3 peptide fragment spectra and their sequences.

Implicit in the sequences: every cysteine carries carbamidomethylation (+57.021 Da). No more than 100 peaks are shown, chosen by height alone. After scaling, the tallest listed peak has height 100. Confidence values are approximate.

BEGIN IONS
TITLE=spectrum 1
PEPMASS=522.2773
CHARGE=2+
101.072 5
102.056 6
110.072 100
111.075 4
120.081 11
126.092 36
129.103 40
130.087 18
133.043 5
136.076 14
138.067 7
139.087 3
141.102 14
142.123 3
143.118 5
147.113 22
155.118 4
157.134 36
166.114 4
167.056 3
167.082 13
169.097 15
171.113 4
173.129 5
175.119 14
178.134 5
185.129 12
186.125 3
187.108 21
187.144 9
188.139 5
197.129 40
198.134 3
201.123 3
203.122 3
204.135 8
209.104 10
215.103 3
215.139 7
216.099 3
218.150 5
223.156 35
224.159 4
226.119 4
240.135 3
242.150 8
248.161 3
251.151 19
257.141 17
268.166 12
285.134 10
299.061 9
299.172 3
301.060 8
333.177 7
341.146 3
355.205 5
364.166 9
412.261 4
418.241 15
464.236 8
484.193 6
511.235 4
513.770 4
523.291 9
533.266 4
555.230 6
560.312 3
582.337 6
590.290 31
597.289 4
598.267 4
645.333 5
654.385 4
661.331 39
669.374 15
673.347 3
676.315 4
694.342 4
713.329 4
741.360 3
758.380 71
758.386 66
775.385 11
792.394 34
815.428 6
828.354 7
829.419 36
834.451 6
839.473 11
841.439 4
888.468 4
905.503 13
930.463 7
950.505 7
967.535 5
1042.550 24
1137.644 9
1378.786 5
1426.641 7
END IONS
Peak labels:
m/z 175.12: y_1
m/z 418.24: y_4
m/z 533.27: y_5
m/z 590.29: y_6
m/z 661.33: y_7
m/z 758.38: y_8
m/z 829.42: y_9
m/z 930.46: y_10
m/z 215.14: b_2
m/z 741.36: y_8-NH3
m/z 197.13: b_2-H2O
m/z 268.17: b_3-H2O
m/z 187.14: a_2
m/z 513.77: parent-NH3(2+)
m/z 226.12: int(PAG)
m/z 240.14: int(APA)
m/z 341.15: int(PAGD)
m/z 198.13: b_2-H2O isotope
Call: LTAPAGDATAR [almost certain]
Theoretical neutral mass: 1042.5407 Da
Matched intensity: 25%
Stretches of unproven order: A8-A10

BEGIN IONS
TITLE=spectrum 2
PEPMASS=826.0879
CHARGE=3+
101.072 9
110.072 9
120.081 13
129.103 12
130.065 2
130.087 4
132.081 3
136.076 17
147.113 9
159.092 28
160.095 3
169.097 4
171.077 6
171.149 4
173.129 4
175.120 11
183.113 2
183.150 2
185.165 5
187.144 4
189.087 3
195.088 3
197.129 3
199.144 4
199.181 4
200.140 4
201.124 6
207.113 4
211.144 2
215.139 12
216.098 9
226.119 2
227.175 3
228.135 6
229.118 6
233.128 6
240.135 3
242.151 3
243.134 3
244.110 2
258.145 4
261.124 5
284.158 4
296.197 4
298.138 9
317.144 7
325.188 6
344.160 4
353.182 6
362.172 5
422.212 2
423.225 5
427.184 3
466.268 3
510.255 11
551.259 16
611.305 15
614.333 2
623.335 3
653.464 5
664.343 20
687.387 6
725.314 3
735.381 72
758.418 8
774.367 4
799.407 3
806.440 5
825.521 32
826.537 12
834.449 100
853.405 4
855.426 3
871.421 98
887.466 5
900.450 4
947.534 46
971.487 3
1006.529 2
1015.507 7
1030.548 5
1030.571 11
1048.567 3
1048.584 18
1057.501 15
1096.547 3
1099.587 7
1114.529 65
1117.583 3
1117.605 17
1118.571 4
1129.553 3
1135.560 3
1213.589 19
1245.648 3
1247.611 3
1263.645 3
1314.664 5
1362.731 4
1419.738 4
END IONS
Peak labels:
m/z 147.11: y_1
m/z 423.23: y_3
m/z 510.26: y_4
m/z 611.31: y_5
m/z 774.37: y_6
m/z 871.42: y_7
m/z 1057.50: y_8
m/z 1114.53: y_9
m/z 1213.59: y_10
m/z 195.09: b_2
m/z 422.21: b_4
m/z 551.26: b_5
m/z 664.34: b_6
m/z 735.38: b_7
m/z 834.45: b_8
m/z 947.53: b_9
m/z 1048.58: b_10
m/z 1362.73: b_13
m/z 129.10: y_1-H2O
m/z 130.09: y_1-NH3
m/z 258.15: y_2-H2O
m/z 853.41: y_7-H2O
m/z 1030.57: b_10-H2O
m/z 1117.61: b_11-H2O
m/z 1245.65: b_12-H2O
m/z 623.34: b_12-H2O(2+)
m/z 171.08: int(TS-H2O)
m/z 187.14: int(LT-CO)
m/z 189.09: int(TS)
m/z 197.13: int(LT-H2O)
m/z 200.14: int(NL-CO)
m/z 215.14: int(LT)
m/z 216.10: int(SQ)
m/z 228.14: int(NL)
m/z 233.13: int(PY-CO)
m/z 243.13: int(LE)
m/z 244.11: int(GW)
m/z 261.12: int(PY)
m/z 317.14: int(TSQ)
m/z 344.16: int(PYT-H2O)
m/z 362.17: int(PYT)
m/z 725.31: int(PYTSFE)
m/z 101.07: immonium Q
m/z 110.07: immonium H
m/z 120.08: immonium F
m/z 136.08: immonium Y
m/z 159.09: immonium W
m/z 160.10: immonium W isotope
Call: HGNLEIAVLTSQVGWPYTSFEK [almost certain]
Theoretical neutral mass: 2475.2434 Da
Matched intensity: 74%
Stretches of unproven order: H1-G2, N3-L4, S11-Q12, F20-E21

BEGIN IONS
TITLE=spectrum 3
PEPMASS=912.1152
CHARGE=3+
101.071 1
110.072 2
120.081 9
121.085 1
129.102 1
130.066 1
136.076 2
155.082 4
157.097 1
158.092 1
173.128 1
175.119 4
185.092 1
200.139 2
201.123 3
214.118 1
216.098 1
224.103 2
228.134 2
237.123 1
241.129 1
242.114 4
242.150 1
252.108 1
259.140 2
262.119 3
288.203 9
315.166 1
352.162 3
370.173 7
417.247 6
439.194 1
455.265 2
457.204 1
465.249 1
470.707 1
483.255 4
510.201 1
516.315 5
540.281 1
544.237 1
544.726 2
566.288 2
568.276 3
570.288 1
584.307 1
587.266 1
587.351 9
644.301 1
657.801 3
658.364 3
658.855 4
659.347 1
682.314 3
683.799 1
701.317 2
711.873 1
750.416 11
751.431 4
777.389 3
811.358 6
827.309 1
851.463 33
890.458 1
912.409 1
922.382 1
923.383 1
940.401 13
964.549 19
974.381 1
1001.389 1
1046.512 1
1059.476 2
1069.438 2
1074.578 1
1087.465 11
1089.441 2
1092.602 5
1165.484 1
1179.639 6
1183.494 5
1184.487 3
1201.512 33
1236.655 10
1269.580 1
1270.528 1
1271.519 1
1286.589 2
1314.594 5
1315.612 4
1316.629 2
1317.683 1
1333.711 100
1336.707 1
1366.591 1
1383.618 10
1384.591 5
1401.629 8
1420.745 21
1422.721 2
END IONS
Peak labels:
m/z 175.12: y_1
m/z 288.20: y_2
m/z 417.25: y_3
m/z 516.32: y_4
m/z 587.35: y_5
m/z 750.42: y_6
m/z 851.46: y_7
m/z 964.55: y_8
m/z 1092.60: y_9
m/z 1179.64: y_10
m/z 1236.66: y_11
m/z 1333.71: y_12
m/z 1420.75: y_13
m/z 201.12: b_2
m/z 568.28: b_5
m/z 682.31: b_6
m/z 811.36: b_7
m/z 940.40: b_8
m/z 470.71: b_8(2+)
m/z 1087.47: b_9
m/z 544.24: b_9(2+)
m/z 1201.51: b_10
m/z 1314.59: b_11
m/z 657.80: b_11(2+)
m/z 1401.63: b_12
m/z 701.32: b_12(2+)
m/z 158.09: y_1-NH3
m/z 922.38: b_8-H2O
m/z 923.38: b_8-NH3
m/z 1183.49: b_10-H2O
m/z 1383.62: b_12-H2O
m/z 1384.59: b_12-NH3
m/z 173.13: a_2
m/z 540.28: a_5
m/z 912.41: a_8
m/z 1059.48: a_9
m/z 155.08: int(PG)
m/z 157.10: int(SP-CO)
m/z 185.09: int(SP)
m/z 200.14: int(NI-CO)
m/z 216.10: int(SQ)
m/z 224.10: int(SPG-H2O)
m/z 228.13: int(NI)
m/z 242.11: int(SPG)
m/z 242.15: int(QL)
m/z 252.11: int(HN)
m/z 262.12: int(FN)
m/z 315.17: int(NIS)
m/z 370.17: int(PGSQ)
m/z 483.26: int(PGSQL)
m/z 584.31: int(PGSQLT)
m/z 101.07: immonium Q
m/z 110.07: immonium H
m/z 120.08: immonium F
m/z 136.08: immonium Y
m/z 121.09: immonium F isotope
m/z 1184.49: b_10-H2O isotope
Call: LSTEHNEEFNISPGSQLTYAVELR [almost certain]
Theoretical neutral mass: 2733.3246 Da
Matched intensity: 87%
Stretches of unproven order: L1-S2, T3-H5

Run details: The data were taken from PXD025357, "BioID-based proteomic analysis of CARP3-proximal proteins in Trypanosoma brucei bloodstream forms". Source species: Trypanosoma brucei. The study asks which proteins lie close to the flagellar tip protein CARP3, which is needed for social motility and tsetse fly salivary gland colonization in Trypanosoma brucei. The digest was prepared with trypsin. Spectrometer: Q Exactive. Processing: isotope clusters collapsed and converted to charge 1; other peaks left as measured.